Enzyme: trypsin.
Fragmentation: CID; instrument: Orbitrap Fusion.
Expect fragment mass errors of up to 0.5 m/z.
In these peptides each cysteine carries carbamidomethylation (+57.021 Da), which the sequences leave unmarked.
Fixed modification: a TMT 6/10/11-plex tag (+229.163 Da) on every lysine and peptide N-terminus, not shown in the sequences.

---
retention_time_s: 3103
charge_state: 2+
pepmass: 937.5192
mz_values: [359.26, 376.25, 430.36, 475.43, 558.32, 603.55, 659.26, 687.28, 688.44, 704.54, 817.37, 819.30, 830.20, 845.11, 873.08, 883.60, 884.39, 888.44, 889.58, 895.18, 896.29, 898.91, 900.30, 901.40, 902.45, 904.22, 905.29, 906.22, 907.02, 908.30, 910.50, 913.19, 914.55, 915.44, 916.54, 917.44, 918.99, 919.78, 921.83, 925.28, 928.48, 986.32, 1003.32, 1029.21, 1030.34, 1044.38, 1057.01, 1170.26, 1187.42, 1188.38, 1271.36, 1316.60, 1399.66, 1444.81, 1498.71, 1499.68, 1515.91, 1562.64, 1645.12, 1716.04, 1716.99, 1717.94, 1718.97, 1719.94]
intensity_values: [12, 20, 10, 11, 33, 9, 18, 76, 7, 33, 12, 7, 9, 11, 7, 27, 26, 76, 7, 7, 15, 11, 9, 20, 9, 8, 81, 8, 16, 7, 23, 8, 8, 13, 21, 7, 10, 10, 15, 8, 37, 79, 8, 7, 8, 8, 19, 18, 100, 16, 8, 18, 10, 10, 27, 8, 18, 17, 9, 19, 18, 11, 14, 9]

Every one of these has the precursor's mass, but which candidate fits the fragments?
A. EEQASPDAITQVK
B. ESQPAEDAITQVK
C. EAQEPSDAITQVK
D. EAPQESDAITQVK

Best fit: C

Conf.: confident
Matched peaks: 359.26 = b1 | 376.25 = y1 | 430.36 = b2 | 475.43 = y2 | 558.32 = b3 | 603.55 = y3 | 659.26 = a4 | 687.28 = b4 | 688.44 = b4+i | 704.54 = y4 | 817.37 = y5 | 888.44 = y6 | 889.58 = y6+i | 928.48 = prec-H2O^2 | 986.32 = b7 | 1003.32 = y7 | 1187.42 = y9 | 1188.38 = y9+i | 1271.36 = b10 | 1316.60 = y10 | 1399.66 = b11 | 1444.81 = y11 | 1498.71 = b12 | 1499.68 = b12+i | 1515.91 = y12